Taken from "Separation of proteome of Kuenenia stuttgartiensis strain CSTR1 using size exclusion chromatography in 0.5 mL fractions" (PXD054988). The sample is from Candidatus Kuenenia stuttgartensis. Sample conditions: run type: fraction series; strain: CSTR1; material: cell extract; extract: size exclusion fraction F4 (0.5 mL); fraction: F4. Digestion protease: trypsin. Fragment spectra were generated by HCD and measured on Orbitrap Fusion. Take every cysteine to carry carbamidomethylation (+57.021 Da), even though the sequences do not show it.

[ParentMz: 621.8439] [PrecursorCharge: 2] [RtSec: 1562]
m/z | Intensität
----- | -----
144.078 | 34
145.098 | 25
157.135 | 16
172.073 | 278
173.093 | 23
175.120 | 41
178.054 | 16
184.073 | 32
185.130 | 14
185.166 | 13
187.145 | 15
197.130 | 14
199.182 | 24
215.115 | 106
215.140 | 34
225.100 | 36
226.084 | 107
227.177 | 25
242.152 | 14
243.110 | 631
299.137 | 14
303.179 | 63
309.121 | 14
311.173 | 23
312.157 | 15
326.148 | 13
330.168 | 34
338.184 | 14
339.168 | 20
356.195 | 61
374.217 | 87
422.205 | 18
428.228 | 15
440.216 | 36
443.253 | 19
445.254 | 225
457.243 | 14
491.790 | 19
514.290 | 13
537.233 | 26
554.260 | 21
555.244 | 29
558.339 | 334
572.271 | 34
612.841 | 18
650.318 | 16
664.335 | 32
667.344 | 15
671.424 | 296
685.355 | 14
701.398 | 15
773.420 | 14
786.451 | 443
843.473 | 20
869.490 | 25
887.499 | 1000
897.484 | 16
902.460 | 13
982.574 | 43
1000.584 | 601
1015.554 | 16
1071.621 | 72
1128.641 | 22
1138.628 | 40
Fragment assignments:
* 175.120 = y1 +R
* 303.179 = y3 +GA
* 374.217 = y4 +A
* 445.254 = y5 +A
* 558.339 = y6 +I
* 671.424 = y7 +I
* 786.451 = y8 +D
* 887.499 = y9 +T
* 1000.584 = y10 +L
* 1071.621 = y11 +A
* 1128.641 = y12 +G
* 172.073 = b2 +NG
* 243.110 = b3 +A
* 356.195 = b4 +L
* 457.243 = b5 +T
* 572.271 = b6 +D
* 685.355 = b7 +I
* 428.228 = y5-NH3
* 982.574 = y10-H2O
* 491.790 = y10-H2O^2
* 225.100 = b3-H2O
* 226.084 = b3-NH3
* 338.184 = b4-H2O
* 339.168 = b4-NH3
* 440.216 = b5-NH3
* 554.260 = b6-H2O
* 555.244 = b6-NH3
* 667.344 = b7-H2O
* 144.078 = a2
* 215.115 = a3
* 612.841 = p-H2O^2
* 157.135 = int AL-CO
* 185.130 = int AL
* 187.145 = int LT-CO
* 197.130 = int LT-H2O
* 199.182 = int II-CO
* 215.140 = int LT
* 227.177 = int II
* 242.152 = int GAL
* 312.157 = int LTD-H2O
* 330.168 = int LTD
* 443.253 = int LTDI
ID: NGALTDIIAAGAR
Conf.: 99%
Modified residues: none
Chemical formula: C52H91N17O18
Mass error: +0.4 ppm
Bond coverage: 11 of 12
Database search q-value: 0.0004
Protein match: Aconitate hydratase A (acnA, Q1Q0V3)
Precursor neutral mass: 1241.673 Da